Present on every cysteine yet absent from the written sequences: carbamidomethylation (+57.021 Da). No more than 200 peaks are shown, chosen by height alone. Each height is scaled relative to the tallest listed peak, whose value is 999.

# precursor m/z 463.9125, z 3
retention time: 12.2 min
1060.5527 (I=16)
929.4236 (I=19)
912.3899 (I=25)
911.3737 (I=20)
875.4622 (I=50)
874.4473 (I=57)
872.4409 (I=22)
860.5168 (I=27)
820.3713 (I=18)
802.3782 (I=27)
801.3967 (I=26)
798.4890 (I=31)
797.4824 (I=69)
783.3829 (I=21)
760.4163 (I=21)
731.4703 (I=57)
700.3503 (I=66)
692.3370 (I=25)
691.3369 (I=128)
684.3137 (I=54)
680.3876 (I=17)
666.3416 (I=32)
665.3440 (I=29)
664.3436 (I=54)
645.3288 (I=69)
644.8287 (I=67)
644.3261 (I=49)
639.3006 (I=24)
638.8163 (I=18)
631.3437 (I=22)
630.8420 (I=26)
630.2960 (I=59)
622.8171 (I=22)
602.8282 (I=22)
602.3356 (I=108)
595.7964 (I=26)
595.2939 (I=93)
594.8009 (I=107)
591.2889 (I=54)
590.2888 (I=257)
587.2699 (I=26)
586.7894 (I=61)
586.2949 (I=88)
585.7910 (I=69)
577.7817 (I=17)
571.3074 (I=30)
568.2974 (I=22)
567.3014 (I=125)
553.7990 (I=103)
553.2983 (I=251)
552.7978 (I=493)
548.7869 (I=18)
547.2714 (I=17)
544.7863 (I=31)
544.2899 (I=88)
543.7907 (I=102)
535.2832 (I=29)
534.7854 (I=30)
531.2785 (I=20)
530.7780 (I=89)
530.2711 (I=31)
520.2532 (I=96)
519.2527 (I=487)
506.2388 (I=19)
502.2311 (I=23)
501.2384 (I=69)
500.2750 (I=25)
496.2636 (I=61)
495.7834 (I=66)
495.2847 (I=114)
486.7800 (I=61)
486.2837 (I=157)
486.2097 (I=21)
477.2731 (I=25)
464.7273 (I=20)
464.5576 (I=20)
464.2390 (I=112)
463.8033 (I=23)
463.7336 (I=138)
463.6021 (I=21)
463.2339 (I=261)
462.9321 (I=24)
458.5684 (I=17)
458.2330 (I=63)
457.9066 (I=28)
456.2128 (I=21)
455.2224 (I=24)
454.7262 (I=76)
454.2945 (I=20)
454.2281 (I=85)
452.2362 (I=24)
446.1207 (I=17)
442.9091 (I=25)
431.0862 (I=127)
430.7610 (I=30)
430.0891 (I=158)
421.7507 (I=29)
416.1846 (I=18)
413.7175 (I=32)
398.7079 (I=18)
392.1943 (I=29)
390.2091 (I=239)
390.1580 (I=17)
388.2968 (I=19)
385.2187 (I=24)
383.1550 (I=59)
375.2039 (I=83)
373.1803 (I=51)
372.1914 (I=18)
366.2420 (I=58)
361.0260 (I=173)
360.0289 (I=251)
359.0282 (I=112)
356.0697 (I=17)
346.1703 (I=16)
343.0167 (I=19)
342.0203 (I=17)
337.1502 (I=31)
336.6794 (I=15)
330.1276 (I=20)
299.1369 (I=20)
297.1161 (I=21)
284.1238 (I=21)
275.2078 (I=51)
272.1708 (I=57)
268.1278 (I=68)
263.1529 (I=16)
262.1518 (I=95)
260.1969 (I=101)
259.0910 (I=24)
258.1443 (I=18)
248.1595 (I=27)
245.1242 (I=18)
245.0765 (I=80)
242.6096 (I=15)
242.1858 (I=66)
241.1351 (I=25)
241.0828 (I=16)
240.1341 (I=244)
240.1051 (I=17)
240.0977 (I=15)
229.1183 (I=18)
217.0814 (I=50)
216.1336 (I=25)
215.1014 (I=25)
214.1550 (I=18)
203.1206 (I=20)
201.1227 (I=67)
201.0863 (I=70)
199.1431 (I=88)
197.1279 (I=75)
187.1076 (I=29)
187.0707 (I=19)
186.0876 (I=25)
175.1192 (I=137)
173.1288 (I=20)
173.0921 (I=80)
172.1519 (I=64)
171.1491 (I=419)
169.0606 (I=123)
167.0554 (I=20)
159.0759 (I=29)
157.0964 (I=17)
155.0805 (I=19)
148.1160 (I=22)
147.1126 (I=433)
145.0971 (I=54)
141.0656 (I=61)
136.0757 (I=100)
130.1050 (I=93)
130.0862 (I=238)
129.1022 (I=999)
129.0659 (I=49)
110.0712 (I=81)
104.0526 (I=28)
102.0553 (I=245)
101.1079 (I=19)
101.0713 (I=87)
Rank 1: EGVDEESKQIKK (0.99)
Theoretical neutral mass: 1388.7147 Da
Mass error: +0.7 ppm
Matched intensity: 35%
Cleavages seen: 8 of 11
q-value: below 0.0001
Protein match: Eukaryotic translation initiation factor 3 subunit C (A0A7M7QF20)
Residues: 243-254
Taxon: Nasonia vitripennis
Measured neutral mass: 1388.716 Da
Peak annotations: imm. Q 101.07; imm. K 101.11; a1 102.06; y1-H2O 129.10; y1-NH3 130.09; y1-H2O+i 130.11; y1 147.11; y1+i 148.12; a2 159.08; b2-H2O 169.06; b2 187.07; a3 258.14; b3-H2O 268.13; y2 275.21; y6^2 366.24; b4-H2O 383.16; y7^2 430.76; precursor-H2O^3 457.91; precursor-NH3^3 458.23; precursor-NH3^3+i 458.57; y8-H2O^2 486.28; y8^2 495.28; y8^2+i 495.78; y9-H2O^2 543.79; y9-H2O^2+i 544.29; y9-H2O^2+2i 544.79; y9^2 552.80; y9^2+i 553.30; y9^2+2i 553.80; y10^2 602.34; y11^2 630.84; y11^2+i 631.34; y6 731.47; y7 860.52
Probably mixed in: IKEEAETAEQSR, 3+, precursor 464.23. Ions: y1 175.12; b2 242.19; y2 262.15; y3 390.21; y4 519.25; b5 571.31; y5 590.29; y6 691.34; b6 700.35; b7 801.40; b8 872.44

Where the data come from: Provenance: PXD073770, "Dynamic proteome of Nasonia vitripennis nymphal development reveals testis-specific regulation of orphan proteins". Sample source (organism): Nasonia vitripennis. enzyme=trypsin. Acquired on Q Exactive HF.